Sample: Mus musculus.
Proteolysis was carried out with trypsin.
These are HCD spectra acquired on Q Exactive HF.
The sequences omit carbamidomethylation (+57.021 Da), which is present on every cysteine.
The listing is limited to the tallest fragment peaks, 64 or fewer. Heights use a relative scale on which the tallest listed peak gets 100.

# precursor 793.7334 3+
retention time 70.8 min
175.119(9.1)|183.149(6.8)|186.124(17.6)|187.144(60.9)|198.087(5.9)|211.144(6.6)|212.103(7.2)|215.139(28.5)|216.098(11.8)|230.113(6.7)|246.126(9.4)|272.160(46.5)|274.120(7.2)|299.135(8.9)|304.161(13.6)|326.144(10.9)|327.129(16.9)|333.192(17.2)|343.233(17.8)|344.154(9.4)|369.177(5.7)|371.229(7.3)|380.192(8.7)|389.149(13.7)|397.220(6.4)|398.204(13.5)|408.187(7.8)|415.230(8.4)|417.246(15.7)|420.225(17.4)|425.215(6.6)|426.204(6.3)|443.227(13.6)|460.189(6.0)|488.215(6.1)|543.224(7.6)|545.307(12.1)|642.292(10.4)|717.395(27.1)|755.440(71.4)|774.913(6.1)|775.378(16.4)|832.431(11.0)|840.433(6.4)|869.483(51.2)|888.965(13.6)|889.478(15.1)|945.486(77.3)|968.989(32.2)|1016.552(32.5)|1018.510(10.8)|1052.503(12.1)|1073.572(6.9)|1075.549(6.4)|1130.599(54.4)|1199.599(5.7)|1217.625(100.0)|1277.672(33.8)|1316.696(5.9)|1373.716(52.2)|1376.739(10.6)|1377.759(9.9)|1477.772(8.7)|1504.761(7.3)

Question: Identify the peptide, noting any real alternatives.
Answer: AGTNVCLDATVFGKPMPTVSWK - 0.99

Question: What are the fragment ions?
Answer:
333.192: y2 +WK
420.225: y3 +S
717.395: y6 +PTV
945.486: y8 +PM
1073.572: y9 +K
1130.599: y10 +G
1277.672: y11 +F
1376.739: y12 +V
1477.772: y13 +T
774.913: y14^2 +A
832.431: y15^2 +D
888.965: y16^2 +L
968.989: y17^2 +C
1018.510: y18^2 +V
1075.549: y19^2 +N
230.113: b3 +AGT
344.154: b4 +N
443.227: b5 +V
212.103: b3-H2O
326.144: b4-H2O
327.129: b4-NH3
425.215: b5-H2O
426.204: b5-NH3
415.230: a5
272.160: internal-ATV
389.149: internal-CLD
460.189: internal-CLDA
488.215: internal-VCLD